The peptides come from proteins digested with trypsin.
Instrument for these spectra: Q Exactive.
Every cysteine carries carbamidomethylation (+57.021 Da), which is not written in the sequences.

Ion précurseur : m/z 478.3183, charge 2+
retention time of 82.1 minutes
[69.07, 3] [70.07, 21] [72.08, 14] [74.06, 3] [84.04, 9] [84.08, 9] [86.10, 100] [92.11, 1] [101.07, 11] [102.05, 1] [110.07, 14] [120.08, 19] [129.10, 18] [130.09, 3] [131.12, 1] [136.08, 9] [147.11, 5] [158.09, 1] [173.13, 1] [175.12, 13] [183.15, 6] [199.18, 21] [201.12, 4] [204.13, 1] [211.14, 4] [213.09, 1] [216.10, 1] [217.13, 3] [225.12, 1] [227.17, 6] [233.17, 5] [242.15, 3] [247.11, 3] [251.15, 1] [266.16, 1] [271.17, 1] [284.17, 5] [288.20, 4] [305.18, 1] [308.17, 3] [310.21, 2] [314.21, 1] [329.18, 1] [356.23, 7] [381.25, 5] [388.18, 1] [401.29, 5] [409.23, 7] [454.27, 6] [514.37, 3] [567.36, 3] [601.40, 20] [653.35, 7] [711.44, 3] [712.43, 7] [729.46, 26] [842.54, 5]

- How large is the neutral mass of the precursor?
  By the relation M = (m/z − 1.00728) × 2, M is 954.622 Da.

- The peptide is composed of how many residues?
  Number of residues: 8.

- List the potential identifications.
  ILQSILLR (0.99)

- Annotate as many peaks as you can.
  175.12: y1, 288.20: y2, 401.29: y3, 514.37: y4, 601.40: y5, 729.46: y6, 842.54: y7, 227.17: b2, 158.09: y1-NH3, 271.17: y2-NH3, 712.43: y6-NH3, 356.23: y6-H2O++, 199.18: a2, 173.13: int SI-CO, 201.12: int SI, 216.10: int QS, 242.15: int LQ, 314.21: int SIL, 329.18: int LQS, 84.04: immonium Q-NH3, 86.10: immonium L/I, 101.07: immonium Q